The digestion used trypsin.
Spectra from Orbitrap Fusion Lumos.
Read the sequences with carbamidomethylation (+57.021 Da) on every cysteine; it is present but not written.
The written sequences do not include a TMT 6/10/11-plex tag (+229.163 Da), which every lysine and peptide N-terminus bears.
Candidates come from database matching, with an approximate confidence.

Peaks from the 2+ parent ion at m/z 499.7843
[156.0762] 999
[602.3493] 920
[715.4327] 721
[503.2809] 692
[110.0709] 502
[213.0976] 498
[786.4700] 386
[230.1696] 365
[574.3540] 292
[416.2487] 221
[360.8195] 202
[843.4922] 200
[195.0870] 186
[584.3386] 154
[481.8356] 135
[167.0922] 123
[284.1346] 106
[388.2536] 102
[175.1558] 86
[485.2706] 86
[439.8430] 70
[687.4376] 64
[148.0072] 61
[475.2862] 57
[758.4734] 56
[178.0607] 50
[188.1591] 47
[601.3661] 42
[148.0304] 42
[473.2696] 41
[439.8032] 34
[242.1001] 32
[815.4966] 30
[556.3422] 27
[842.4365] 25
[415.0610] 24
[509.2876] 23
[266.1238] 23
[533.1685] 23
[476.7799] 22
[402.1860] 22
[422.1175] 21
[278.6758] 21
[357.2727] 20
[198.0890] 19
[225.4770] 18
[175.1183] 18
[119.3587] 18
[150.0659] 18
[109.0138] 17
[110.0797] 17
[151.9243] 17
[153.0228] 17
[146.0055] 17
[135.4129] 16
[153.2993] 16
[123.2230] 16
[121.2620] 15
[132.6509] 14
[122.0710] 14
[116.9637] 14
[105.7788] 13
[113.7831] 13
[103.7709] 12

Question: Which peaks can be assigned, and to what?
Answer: 110.0709 = imm(H) | 156.0762 = y_1 | 195.0870 = y_2-18 | 213.0976 = y_2 | 230.1696 = whole tag | 266.1238 = y_3-18 | 284.1346 = y_3 | 388.2536 = a_1 | 416.2487 = b_1 | 475.2862 = a_2 | 485.2706 = b_2-18 | 503.2809 = b_2 | 574.3540 = a_3 | 584.3386 = b_3-18 | 602.3493 = b_3 | 687.4376 = a_4 | 715.4327 = b_4 | 758.4734 = a_5 | 786.4700 = b_5 | 815.4966 = a_6 | 843.4922 = b_6

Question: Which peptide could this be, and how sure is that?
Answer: WSVLAGH, confident

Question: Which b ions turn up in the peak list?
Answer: b1, b2, b3, b4, b5 and b6.

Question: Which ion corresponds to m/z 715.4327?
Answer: m/z 715.4327 is identified as b_4, representing the first 4 residues (WSVL), charge 1+.